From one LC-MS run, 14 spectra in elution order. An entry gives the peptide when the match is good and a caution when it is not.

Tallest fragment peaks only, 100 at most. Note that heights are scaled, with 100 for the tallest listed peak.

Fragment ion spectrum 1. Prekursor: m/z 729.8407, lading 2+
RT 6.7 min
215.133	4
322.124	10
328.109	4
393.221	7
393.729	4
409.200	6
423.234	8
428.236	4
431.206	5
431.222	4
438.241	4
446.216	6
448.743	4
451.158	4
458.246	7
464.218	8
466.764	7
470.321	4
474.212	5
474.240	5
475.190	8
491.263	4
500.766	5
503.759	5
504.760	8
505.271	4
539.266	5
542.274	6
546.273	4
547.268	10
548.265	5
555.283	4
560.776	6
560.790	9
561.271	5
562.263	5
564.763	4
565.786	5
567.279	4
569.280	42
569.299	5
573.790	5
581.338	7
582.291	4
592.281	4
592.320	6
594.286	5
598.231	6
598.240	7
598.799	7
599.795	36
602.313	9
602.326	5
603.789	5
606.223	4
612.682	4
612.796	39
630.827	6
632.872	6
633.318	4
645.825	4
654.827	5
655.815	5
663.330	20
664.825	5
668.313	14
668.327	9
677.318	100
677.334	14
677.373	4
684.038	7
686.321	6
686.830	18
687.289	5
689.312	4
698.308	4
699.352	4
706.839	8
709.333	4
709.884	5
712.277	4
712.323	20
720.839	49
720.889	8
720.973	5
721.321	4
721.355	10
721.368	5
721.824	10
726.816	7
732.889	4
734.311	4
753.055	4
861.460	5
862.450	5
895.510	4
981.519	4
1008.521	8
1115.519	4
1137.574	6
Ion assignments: 322.124 is y3 +SES | 598.231 is y5 +FE | 599.795 is y10++ | 474.212 is b4 | 602.313 is b5 +K | 431.222 is b7++ +KM | 1008.521 is b8 +F | 504.760 is b8++ | 1137.574 is b9 +E | 569.280 is b9++ | 612.796 is b10++ +S | 677.318 is b11++ +E | 655.815 is y11-NH3++ | 560.776 is b9-NH3++ | 603.789 is b10-H2O++ | 668.313 is b11-H2O++ | 446.216 is a4 | 720.839 is parent-H2O++ | 721.321 is parent-NH3++ | 470.321 is int(GRKK)
Rank 1: MEGRKKMFESES (confidence 99%)
Elemental formula: C60H99N17O21S2 | Monoisotopic mass: 1457.6643 Da | Backbone bonds with an ion: 8 of 11

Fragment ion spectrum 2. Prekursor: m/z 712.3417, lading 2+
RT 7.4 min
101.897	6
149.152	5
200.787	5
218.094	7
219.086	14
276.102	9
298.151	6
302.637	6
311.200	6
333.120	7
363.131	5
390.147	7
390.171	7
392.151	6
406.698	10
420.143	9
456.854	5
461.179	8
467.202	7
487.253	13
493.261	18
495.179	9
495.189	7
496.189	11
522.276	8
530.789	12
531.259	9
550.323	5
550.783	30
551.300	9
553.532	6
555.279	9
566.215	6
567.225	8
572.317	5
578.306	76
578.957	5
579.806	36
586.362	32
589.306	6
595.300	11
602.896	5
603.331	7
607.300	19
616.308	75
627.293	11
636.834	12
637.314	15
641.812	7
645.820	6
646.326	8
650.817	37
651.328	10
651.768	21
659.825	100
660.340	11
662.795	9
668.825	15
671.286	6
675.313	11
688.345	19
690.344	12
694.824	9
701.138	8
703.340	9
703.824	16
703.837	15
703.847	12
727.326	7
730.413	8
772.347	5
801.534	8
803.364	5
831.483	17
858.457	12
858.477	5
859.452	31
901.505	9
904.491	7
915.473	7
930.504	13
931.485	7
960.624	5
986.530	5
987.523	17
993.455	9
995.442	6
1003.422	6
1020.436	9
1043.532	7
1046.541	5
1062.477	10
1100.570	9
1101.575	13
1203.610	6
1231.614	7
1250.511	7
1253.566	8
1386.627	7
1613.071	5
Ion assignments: 495.189 is y6 | 566.215 is y7 +A | 1253.566 is y13 | 627.293 is y13++ | 730.413 is b7 | 858.457 is b8 +Q | 986.530 is b10 +AG | 1043.532 is b11 +G | 522.276 is b11++ | 1100.570 is b12 +G | 550.783 is b12++ | 1231.614 is b13 +M | 616.308 is b13++ | 659.825 is b14++ +S | 363.131 is y4-H2O | 675.313 is y14-NH3++ | 607.300 is b13-H2O++ | 650.817 is b14-H2O++ | 1203.610 is a13 | 703.340 is parent-H2O++ | 703.824 is parent-NH3++ | 276.102 is int(GMS) | 703.837 is parent-H2O++ M+1 | 703.847 is parent-H2O++ M+1
Rank 1: GLKMRGSQAGGGMSS (confidence 99%)
Elemental formula: C55H98N20O20S2 | Monoisotopic mass: 1422.6708 Da | Backbone bonds with an ion: 9 of 14

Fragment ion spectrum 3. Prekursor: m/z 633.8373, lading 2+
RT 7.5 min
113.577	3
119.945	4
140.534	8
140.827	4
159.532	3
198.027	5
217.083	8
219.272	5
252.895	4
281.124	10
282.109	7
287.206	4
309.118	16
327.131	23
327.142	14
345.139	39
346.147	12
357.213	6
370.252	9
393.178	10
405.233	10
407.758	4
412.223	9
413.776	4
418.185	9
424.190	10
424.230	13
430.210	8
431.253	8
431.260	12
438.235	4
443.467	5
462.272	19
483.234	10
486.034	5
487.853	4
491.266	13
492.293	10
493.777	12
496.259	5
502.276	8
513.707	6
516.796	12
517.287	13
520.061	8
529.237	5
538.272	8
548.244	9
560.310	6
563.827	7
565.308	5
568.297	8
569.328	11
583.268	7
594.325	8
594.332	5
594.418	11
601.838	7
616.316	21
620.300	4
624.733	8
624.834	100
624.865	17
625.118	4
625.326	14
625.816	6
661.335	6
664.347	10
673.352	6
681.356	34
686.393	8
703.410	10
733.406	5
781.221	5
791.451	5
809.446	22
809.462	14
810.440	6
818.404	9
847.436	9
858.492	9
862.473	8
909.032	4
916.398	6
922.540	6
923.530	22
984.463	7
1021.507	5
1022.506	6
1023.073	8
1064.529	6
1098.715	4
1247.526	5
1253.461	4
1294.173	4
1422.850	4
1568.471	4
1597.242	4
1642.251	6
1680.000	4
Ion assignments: 431.260 is y4 | 594.325 is y5 +Y | 681.356 is y6 +S | 809.446 is y7 +K | 405.233 is y7++ | 922.540 is y8 +I | 569.328 is y10++ +SQ | 217.083 is b2 +ES | 345.139 is b3 +Q | 673.352 is b6 +IKS | 1021.507 is b9 +YGQ | 357.213 is y3-NH3 | 791.451 is y7-H2O | 516.796 is y9-H2O++ | 517.287 is y9-NH3++ | 560.310 is y10-H2O++ | 327.131 is b3-H2O | 818.404 is b7-H2O | 624.834 is parent-H2O++ | 625.326 is parent-NH3++ | 1022.506 is b9 M+1
Rank 1: ESQIKSYGQVK (confidence 99%)
Elemental formula: C55H91N15O19 | Monoisotopic mass: 1265.6616 Da | Backbone bonds with an ion: 8 of 10

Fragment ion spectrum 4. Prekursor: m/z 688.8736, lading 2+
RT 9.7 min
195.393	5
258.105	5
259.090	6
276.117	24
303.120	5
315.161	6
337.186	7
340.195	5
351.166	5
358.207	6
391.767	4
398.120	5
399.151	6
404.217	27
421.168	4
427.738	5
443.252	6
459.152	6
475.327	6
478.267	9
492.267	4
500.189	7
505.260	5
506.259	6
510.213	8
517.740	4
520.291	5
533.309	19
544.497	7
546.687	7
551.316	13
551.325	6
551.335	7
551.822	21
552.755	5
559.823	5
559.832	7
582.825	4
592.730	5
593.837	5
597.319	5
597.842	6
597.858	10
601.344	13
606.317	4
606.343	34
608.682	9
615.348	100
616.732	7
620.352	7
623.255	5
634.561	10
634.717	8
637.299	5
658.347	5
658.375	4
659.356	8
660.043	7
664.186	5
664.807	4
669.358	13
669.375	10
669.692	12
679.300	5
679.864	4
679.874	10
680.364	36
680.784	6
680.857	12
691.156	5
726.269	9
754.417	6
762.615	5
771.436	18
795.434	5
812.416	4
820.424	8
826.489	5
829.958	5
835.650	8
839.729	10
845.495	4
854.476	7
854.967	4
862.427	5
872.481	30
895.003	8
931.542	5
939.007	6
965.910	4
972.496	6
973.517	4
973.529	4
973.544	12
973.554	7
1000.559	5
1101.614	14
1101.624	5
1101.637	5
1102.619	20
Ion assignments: 276.117 is y2 +QE | 404.217 is y3 +K | 505.260 is y4 +T | 606.317 is y5 +T | 658.347 is b6 | 771.436 is b7 +I | 872.481 is b8 +T | 973.529 is b9 +T | 1101.624 is b10 +K | 551.316 is b10++ | 615.348 is b11++ +Q | 258.105 is y2-H2O | 259.090 is y2-NH3 | 754.417 is b7-NH3 | 854.476 is b8-H2O | 427.738 is b8-H2O++ | 478.267 is b9-H2O++ | 606.343 is b11-H2O++ | 679.864 is parent-H2O++ | 680.364 is parent-NH3++ | 340.195 is int(TKQ-H2O) | 358.207 is int(TKQ)
Rank 1: TRITGEITTKQE (confidence 99%)
Elemental formula: C57H101N17O22 | Monoisotopic mass: 1375.7307 Da | Backbone bonds with an ion: 6 of 11

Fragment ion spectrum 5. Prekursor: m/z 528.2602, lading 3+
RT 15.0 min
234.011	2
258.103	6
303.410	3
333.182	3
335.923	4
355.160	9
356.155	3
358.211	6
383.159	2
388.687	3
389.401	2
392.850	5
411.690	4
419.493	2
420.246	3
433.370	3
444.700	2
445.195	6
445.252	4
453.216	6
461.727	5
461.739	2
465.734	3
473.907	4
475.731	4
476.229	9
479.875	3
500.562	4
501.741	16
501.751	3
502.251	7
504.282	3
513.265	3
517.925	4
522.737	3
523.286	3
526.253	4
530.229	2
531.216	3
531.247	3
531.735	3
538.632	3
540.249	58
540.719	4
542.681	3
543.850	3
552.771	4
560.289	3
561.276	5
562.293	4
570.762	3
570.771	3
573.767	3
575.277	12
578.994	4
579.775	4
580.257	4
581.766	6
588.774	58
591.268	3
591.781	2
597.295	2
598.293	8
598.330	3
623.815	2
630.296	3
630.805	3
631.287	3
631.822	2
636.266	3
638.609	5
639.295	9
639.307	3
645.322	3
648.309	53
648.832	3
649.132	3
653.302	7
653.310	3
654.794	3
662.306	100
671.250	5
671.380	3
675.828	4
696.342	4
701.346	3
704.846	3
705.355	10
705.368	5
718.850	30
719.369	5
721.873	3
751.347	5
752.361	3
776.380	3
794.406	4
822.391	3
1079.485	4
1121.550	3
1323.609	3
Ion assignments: 504.282 is y4 | 704.846 is y12++ | 751.347 is b7 | 822.391 is b8 +A | 475.731 is b9++ +Q | 1079.485 is b10 +E | 540.249 is b10++ | 588.774 is b11++ +P | 1323.609 is b12 +F | 662.306 is b12++ | 718.850 is b13++ +L | 696.342 is y12-NH3++ | 531.247 is b10-H2O++ | 531.735 is b10-NH3++ | 579.775 is b11-H2O++ | 580.257 is b11-NH3++ | 653.302 is b12-H2O++ | 355.160 is int(QEP) | 358.211 is int(PFL)
Rank 1: SSPGRHEAQEPFLQ (confidence 99%)
Elemental formula: C68H103N21O23 | Monoisotopic mass: 1581.7536 Da | Backbone bonds with an ion: 8 of 13

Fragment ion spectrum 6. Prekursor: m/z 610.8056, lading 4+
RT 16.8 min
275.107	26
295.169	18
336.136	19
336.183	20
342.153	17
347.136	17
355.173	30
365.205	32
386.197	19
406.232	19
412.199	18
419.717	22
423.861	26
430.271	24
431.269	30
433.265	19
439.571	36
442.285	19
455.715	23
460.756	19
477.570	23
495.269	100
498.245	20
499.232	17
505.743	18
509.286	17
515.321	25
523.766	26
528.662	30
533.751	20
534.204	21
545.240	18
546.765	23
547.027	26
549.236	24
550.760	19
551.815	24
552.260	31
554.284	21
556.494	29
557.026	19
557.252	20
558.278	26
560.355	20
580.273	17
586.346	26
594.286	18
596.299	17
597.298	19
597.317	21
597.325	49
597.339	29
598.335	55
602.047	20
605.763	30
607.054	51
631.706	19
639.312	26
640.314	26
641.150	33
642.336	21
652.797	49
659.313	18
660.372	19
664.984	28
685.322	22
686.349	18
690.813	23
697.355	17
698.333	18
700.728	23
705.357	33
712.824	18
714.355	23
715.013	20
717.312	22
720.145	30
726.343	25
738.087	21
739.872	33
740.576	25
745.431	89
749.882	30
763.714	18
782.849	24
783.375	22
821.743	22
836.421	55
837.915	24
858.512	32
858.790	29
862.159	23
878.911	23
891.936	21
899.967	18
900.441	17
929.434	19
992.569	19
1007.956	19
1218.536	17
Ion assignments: 560.355 is y5 | 745.431 is y7 +GQ | 858.512 is y8 +L | 597.325 is y11++ +GFM | 705.357 is y13++ +SE | 495.269 is b5 | 642.336 is b6 +F | 652.797 is b13++ | 726.343 is b14++ +F | 739.872 is y14-H2O++ | 783.375 is y15-H2O++ | 550.760 is b11-H2O++ | 717.312 is b14-H2O++ | 782.849 is b15-H2O++ | 336.136 is int(GFM)
Rank 1: ATKGHFQSSSSEGFMLGQKGRLS (confidence 90%)
Elemental formula: C104H166N32O34S | Monoisotopic mass: 2439.1965 Da | Backbone bonds with an ion: 9 of 22

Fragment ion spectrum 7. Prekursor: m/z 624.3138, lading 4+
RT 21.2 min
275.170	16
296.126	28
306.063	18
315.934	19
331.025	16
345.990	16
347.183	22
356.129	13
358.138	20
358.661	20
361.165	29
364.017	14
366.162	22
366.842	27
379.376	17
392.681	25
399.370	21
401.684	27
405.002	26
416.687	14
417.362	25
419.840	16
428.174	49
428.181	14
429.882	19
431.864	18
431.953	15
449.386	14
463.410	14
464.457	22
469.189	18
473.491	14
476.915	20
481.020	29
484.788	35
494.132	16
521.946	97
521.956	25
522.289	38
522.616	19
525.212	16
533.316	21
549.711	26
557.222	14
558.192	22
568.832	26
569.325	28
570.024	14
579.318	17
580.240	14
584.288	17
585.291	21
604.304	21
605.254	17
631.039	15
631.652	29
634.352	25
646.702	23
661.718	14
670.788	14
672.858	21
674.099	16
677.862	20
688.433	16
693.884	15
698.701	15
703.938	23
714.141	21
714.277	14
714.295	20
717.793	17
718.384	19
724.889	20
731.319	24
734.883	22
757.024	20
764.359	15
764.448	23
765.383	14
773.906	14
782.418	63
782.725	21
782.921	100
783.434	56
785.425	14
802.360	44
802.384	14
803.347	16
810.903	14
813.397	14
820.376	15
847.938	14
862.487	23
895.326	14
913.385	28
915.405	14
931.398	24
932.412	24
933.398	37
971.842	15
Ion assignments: 275.170 is y2 +KQ | 484.788 is y8++ | 568.832 is y10++ +PA | 782.418 is y14++ | 521.946 is y14+++ | 584.288 is b5 | 731.319 is b6 +M(+15.99) | 802.360 is b7 +A | 931.398 is b8 +E | 724.889 is y13-H2O++ | 773.906 is y14-NH3++ | 714.295 is b6-NH3 | 913.385 is b8-H2O | 782.921 is y14++ M+1
Rank 1: QPMQVM(+15.99)AEPSNEPAPALFHKKQ (confidence 70%) / QPM(+15.99)QVMAEPSNEPAPALFHKKQ (confidence 15%)

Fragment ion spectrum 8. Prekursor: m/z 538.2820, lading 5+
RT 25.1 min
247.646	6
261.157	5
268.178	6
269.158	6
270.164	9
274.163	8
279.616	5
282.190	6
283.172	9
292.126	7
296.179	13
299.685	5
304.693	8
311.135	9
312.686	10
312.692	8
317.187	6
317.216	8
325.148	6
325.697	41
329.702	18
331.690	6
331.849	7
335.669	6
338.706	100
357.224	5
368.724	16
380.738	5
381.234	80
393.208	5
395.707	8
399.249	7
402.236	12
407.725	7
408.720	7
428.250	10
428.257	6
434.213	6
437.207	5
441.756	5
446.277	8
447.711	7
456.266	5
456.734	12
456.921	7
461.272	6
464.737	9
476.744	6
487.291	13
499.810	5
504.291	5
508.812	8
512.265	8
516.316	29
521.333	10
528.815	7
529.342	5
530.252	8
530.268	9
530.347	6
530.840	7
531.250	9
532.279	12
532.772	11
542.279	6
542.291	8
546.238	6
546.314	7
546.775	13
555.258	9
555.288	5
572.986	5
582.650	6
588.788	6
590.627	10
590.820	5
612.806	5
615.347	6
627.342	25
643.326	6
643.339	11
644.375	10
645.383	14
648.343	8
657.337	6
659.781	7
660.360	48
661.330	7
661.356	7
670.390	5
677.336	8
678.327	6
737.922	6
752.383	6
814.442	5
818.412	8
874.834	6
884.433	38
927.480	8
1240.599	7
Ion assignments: 317.216 is y3 +LKG | 516.316 is y5 +AQ | 644.375 is y6 +Q | 399.249 is b3 +RKN | 546.314 is b4 +F | 660.360 is b5 +N | 814.442 is b7 +PG | 407.725 is b7++ | 464.737 is b8++ +N | 884.433 is b16++ | 428.250 is y4-NH3 | 627.342 is y6-NH3 | 395.707 is y7-NH3++ | 268.178 is b2-NH3 | 381.234 is b3-H2O | 643.326 is b5-NH3 | 661.330 is b11-H2O++ | 818.412 is b15-NH3++
Rank 1: RKNFNPGNYFTKGGADLYQAQLKG (confidence 90%)
Elemental formula: C121H183N35O35 | Monoisotopic mass: 2686.3616 Da | Backbone bonds with an ion: 9 of 23

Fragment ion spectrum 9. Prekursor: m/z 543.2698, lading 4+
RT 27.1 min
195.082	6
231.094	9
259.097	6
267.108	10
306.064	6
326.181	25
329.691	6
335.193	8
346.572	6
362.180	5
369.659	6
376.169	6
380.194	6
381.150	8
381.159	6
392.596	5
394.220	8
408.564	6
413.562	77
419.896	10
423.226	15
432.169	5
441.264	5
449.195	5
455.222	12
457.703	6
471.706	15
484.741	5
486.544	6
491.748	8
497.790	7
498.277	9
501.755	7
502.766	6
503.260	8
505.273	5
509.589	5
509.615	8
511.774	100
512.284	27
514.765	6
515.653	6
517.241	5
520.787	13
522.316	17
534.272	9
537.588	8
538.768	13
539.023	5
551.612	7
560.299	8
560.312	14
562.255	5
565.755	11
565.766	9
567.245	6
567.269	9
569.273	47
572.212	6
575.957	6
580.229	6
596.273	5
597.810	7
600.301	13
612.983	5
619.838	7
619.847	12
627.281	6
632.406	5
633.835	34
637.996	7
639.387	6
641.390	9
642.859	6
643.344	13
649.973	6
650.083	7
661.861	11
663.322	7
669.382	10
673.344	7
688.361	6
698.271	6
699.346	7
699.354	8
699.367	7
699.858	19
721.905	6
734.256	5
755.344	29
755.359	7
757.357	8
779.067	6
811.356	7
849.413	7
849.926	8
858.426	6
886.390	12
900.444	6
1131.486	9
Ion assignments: 326.181 is y3 +HLG | 455.222 is y4 +E | 569.273 is y5 +N | 755.344 is y6 +W | 886.390 is y7 +M | 517.241 is y8++ +F | 565.755 is y9++ +P | 600.301 is y15+++ | 637.996 is y16+++ +I | 259.097 is b2 +EE | 520.787 is b9++ | 858.426 is b14++ | 369.659 is y6-NH3++ | 511.774 is b9-H2O++ | 560.299 is b10-H2O++ | 633.835 is b11-H2O++ | 699.354 is b12-H2O++ | 699.858 is b12-NH3++ | 849.413 is b14-H2O++ | 231.094 is a2 | 538.768 is parent-H2O++++ | 539.023 is parent-NH3++++ | 362.180 is int(EHL-H2O) | 376.169 is int(PFM) | 380.194 is int(EHL) | 381.150 is int(NEH) | 394.220 is int(KAGH) | 432.169 is int(MWN)
Rank 1: EEIFKKAGHPFMWNEHLG (confidence 99%)
Elemental formula: C101H144N26O26S | Monoisotopic mass: 2169.0466 Da | Backbone bonds with an ion: 9 of 17

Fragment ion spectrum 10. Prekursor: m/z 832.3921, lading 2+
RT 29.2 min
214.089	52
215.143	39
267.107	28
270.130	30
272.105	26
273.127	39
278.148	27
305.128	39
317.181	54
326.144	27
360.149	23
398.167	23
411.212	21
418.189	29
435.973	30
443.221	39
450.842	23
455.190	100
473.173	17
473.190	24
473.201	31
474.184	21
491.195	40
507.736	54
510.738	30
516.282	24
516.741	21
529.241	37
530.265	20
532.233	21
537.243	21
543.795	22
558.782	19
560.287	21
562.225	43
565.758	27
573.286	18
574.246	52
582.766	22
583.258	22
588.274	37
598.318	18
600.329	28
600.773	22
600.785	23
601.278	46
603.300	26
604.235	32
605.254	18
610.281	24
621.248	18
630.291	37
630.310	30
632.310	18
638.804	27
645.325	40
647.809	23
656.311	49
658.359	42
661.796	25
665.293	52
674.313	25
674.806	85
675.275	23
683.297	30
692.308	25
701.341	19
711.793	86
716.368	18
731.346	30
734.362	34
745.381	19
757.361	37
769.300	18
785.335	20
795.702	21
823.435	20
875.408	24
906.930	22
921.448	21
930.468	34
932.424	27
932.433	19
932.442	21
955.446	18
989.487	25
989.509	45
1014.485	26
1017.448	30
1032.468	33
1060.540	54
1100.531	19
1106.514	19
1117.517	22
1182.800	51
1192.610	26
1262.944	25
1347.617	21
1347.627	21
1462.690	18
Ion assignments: 317.181 is y3 +LAN | 632.310 is y5 +WE | 989.509 is y8 +QKT | 1060.540 is y9 +A | 473.201 is b6 | 604.235 is b7 +M | 675.275 is b8 +A | 1032.468 is b11 +QKT | 516.741 is b11++ | 1347.617 is b13 +WE | 674.313 is b13++ | 1462.690 is y14-NH3 | 731.346 is y14-H2O++ | 398.167 is b5-H2O | 455.190 is b6-H2O | 785.335 is b9-H2O | 1014.485 is b11-H2O | 507.736 is b11-H2O++ | 600.773 is b12-H2O++ | 601.278 is b12-NH3++ | 665.293 is b13-H2O++ | 757.361 is b15-H2O++
Rank 1: (+42.01)-AASGSGMAQKTWELAN (confidence 90%)
Elemental formula: C70H110N20O25S | Monoisotopic mass: 1662.7672 Da | Backbone bonds with an ion: 5 of 15

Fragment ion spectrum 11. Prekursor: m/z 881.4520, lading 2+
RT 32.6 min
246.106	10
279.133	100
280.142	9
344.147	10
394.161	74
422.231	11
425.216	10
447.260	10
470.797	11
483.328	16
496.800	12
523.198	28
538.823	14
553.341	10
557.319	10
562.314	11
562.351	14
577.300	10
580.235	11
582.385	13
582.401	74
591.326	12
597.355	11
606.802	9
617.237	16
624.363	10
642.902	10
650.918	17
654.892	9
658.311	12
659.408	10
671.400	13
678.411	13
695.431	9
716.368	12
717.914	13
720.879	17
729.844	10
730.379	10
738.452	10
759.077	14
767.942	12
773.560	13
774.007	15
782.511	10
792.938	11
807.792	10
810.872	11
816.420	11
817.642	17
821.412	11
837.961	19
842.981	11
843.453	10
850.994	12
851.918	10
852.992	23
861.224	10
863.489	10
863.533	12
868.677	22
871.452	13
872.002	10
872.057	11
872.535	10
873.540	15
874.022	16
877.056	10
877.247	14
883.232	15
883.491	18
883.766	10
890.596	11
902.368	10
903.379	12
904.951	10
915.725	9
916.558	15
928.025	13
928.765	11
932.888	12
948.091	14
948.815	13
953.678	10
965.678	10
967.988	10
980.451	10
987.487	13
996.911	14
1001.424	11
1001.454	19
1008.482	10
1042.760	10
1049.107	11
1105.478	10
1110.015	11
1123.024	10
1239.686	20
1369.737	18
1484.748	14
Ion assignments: 279.133 is y2 +PY | 394.161 is y3 +D | 523.198 is y4 +E | 483.328 is b4 | 582.401 is b5 +V | 1239.686 is b12 | 1105.478 is y10-H2O | 562.314 is b11-NH3++ | 344.147 is int(VED)
Rank 1: KQILVGDIGDTVEDPY (confidence 90%)
Elemental formula: C78H124N18O28 | Monoisotopic mass: 1760.8832 Da | Backbone bonds with an ion: 5 of 15

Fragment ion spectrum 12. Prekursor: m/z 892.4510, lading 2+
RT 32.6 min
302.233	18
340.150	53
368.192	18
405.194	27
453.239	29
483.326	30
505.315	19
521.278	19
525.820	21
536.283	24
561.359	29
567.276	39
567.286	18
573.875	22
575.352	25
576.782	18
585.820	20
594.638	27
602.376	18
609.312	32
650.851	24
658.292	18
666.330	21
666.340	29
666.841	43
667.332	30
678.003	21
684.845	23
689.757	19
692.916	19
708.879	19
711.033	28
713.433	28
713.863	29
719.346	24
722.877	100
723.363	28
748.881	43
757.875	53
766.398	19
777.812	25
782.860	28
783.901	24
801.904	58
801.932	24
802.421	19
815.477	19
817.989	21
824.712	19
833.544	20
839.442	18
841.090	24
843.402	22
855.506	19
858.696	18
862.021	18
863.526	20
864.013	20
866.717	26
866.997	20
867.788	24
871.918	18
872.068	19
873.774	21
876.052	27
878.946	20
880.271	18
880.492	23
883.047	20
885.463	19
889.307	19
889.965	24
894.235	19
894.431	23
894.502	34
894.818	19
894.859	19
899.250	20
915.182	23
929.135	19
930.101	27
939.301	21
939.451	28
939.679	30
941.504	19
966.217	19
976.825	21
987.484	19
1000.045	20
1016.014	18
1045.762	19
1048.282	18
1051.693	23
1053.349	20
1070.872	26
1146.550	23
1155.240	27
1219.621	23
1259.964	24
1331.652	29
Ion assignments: 340.150 is y3 +SAY | 453.239 is y4 +L | 567.276 is y5 +N | 843.402 is y7 +EF | 483.326 is b5 | 941.504 is b9 | 609.312 is b11++ +EF | 1331.652 is b12 +N | 666.330 is b12++ | 722.877 is b13++ +L | 766.398 is b14++ +S | 801.904 is b15++ +A | 713.863 is b13-H2O++ | 757.875 is b14-NH3++
Rank 1: LGIKANDTQEFNLSAY (confidence 90%)
Elemental formula: C79H122N20O27 | Monoisotopic mass: 1782.8788 Da | Backbone bonds with an ion: 7 of 15

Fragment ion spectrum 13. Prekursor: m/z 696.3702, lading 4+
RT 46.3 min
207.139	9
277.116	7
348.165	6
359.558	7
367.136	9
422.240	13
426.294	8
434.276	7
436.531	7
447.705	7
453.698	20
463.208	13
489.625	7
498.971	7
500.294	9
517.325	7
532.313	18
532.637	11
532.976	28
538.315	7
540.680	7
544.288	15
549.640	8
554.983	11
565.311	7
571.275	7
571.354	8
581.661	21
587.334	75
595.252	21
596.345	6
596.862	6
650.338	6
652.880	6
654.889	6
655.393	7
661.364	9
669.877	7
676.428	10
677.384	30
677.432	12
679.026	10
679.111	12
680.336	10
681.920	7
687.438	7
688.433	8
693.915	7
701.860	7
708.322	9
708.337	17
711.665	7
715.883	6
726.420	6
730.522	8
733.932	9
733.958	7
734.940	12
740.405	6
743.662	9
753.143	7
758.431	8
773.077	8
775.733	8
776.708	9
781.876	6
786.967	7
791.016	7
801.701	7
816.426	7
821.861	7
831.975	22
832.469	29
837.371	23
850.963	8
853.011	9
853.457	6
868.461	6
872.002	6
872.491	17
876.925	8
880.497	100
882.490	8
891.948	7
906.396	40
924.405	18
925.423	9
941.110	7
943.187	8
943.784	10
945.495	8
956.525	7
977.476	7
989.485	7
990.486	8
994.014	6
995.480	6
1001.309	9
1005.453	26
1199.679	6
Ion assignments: 544.288 is y4 | 669.877 is y11++ | 726.420 is y12++ +L | 831.975 is y14++ +PN | 554.983 is y14+++ | 880.497 is y15++ +P | 587.334 is y15+++ | 595.252 is b5 | 708.337 is b6 +L | 837.371 is b7 +E | 924.405 is b8 +S | 277.116 is y2-NH3 | 661.364 is y11-NH3++ | 348.165 is b3-H2O | 906.396 is b8-H2O | 453.698 is b8-H2O++ | 1005.453 is b9-H2O | 680.336 is a6 | 367.136 is int(DHN) | 422.240 is int(PPNL) | 832.469 is y14++ M+1
Rank 1: LDHNDLESVPPNLPESLRVIHLQF (confidence 90%)
Elemental formula: C125H196N34O38 | Monoisotopic mass: 2781.4450 Da | Backbone bonds with an ion: 9 of 23

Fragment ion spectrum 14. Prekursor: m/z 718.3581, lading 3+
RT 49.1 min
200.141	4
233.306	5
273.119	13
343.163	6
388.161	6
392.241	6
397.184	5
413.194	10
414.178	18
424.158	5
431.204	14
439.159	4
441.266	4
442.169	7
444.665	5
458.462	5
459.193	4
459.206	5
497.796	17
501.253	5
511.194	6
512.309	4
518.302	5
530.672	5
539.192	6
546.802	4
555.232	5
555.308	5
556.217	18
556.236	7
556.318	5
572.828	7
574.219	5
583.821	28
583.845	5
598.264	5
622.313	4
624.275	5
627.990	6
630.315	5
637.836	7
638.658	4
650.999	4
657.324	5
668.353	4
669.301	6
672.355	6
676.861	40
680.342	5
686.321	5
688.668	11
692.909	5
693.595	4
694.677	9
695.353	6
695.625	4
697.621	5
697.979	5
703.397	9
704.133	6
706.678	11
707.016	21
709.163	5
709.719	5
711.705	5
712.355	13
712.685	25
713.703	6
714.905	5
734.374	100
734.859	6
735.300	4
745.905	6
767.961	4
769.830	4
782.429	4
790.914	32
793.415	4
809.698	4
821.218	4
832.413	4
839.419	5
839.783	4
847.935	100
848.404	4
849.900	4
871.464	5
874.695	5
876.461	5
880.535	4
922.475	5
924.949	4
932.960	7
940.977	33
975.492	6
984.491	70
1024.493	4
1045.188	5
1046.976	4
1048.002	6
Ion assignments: 880.535 is y7 | 497.796 is y8++ +N | 555.308 is y9++ +D | 583.821 is y10++ +G | 676.861 is y11++ +W | 734.374 is y12++ +D | 790.914 is y13++ +L | 847.935 is y14++ +N | 940.977 is y15++ +W | 984.491 is y16++ +S | 694.677 is y17+++ +N | 273.119 is b3 +ANS | 459.193 is b4 +W | 686.321 is b6 +NL | 546.802 is y9-NH3++ | 668.353 is y11-NH3++ | 839.419 is y14-NH3++ | 975.492 is y16-H2O++ | 442.169 is b4-NH3 | 555.232 is b5-H2O | 556.217 is b5-NH3 | 669.301 is b6-NH3 | 431.204 is a4 | 712.355 is parent-H2O+++ | 712.685 is parent-NH3+++ | 343.163 is int(NLD) | 388.161 is int(NSW)
Rank 1: ANSWNLDWGDNGFFKILR (confidence 99%)
Elemental formula: C100H141N27O27 | Monoisotopic mass: 2152.0490 Da | Backbone bonds with an ion: 11 of 17

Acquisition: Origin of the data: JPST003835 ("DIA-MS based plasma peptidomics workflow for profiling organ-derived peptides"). Sample source (organism): Mus musculus. Endogenous peptide extraction from mouse plasma (6 µL equivalent) and organs (400 µg equivalent); timsTOF HT LC-MS with DDA and DIA acquisition; some liver DDA runs compare precursor charge ranges 1-5 and 2-5. No protease digestion was performed before the peptides were measured. MS instrument: timsTOF HT.